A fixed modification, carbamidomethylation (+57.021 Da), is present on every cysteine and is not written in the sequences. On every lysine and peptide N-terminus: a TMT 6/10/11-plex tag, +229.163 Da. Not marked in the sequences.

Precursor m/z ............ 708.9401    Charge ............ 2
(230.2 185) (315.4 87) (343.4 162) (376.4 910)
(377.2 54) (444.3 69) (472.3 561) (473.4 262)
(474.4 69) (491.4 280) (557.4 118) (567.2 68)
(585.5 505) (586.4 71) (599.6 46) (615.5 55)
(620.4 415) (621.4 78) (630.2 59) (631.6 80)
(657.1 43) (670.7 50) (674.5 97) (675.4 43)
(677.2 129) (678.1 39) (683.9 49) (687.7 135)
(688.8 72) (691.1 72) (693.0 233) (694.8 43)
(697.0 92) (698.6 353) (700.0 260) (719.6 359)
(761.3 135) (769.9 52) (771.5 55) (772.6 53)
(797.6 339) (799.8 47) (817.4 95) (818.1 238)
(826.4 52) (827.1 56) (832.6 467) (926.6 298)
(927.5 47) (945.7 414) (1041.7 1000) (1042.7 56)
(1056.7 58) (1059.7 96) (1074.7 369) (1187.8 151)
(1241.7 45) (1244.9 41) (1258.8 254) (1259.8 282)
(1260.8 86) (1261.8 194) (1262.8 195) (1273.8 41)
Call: LEILVEDK (99%)
Mass error: +1.1 ppm; Cleavages seen: 7 of 7; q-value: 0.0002; Measured neutral mass: 1415.866 Da; Residues the ladder does not order: none
Assignments:
315.4,a1
343.4,b1
376.4,y1
377.2,y1 M+1
444.3,a2
472.3,b2
491.4,y2
557.4,a3
585.5,b3
586.4,b3 M+1
620.4,y3
621.4,y3 M+1
698.6,b4
700.0,precursor-18^2+
719.6,y4
797.6,b5
832.6,y5
926.6,b6
927.5,b6 M+1
945.7,y6
1041.7,b7
1042.7,b7 M+1
1056.7,y7-18
1074.7,y7

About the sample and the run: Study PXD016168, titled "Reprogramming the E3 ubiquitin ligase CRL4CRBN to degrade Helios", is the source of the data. This one is from Homo sapiens. Experimental condition: run type: fraction series; strain: Jurkat; material: cells; health: T-cell acute lymphoblastic leukemia cell line; time: 4 hours; tmt channels: vehicle (DMSO) x3, ALV1 1 µM, ALV2 1 µM; fraction: 20. Enzyme used for proteolysis: trypsin. Measured on Orbitrap Fusion Lumos (CID). Fragment tolerance: 0.5 m/z.